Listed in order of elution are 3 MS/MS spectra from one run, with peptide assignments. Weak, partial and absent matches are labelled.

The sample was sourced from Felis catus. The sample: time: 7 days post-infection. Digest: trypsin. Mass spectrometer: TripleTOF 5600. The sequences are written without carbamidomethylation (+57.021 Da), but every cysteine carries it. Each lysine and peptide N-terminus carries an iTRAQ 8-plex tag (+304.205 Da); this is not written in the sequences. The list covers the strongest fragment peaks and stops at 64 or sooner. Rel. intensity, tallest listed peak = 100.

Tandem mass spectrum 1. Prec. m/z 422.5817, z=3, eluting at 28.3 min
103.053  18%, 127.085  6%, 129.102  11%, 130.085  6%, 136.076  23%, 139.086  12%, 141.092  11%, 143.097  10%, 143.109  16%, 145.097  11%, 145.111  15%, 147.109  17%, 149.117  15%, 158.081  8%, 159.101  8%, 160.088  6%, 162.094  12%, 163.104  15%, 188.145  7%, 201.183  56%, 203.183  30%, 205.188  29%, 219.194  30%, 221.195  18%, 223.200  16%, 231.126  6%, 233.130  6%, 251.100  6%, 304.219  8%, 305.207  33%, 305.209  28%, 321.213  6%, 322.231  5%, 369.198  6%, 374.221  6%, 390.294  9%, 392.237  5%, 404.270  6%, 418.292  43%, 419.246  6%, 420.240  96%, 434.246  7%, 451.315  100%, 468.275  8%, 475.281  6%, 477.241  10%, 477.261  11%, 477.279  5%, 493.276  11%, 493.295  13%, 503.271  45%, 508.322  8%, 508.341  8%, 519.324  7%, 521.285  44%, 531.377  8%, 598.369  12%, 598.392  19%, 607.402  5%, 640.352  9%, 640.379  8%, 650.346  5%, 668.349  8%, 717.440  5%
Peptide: no peptide assigned

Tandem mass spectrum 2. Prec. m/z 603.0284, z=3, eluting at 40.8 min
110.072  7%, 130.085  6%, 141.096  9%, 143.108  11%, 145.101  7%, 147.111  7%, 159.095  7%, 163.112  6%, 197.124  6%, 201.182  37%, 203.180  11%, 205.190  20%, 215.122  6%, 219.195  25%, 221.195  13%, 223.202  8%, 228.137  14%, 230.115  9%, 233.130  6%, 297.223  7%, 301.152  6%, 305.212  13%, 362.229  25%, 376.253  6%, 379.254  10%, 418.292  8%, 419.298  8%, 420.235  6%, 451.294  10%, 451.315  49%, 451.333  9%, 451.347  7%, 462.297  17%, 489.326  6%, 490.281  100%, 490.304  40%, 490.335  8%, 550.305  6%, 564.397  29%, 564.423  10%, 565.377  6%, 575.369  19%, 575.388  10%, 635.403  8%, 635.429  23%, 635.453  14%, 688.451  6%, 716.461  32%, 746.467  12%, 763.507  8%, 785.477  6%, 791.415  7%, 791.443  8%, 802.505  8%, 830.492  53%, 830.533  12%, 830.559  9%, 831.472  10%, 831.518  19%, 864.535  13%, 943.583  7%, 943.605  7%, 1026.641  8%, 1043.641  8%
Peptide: not identified

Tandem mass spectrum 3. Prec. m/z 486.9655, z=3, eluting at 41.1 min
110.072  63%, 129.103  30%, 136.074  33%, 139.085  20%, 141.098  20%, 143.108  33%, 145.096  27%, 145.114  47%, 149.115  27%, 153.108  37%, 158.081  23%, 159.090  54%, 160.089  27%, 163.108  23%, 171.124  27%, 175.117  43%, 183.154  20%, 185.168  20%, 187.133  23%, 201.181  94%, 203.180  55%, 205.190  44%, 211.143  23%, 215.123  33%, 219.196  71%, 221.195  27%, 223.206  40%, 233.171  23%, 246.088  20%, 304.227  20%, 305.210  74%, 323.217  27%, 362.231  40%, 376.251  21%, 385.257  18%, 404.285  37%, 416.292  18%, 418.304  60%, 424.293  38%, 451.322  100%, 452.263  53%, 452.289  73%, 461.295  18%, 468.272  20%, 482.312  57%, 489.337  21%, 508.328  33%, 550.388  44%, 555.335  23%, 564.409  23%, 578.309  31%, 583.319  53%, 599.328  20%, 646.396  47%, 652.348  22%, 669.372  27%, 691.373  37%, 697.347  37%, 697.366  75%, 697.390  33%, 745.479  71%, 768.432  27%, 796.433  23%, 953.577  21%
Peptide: FMNVLVK - fairly confident
Precursor error: -9.8 ppm; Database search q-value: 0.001
Assigned peaks: 424.293 [a1], 451.322 [y1], 452.289 [b1], 550.388 [y2], 555.335 [a2], 583.319 [b2], 669.372 [a3], 697.366 [b3], 796.433 [b4]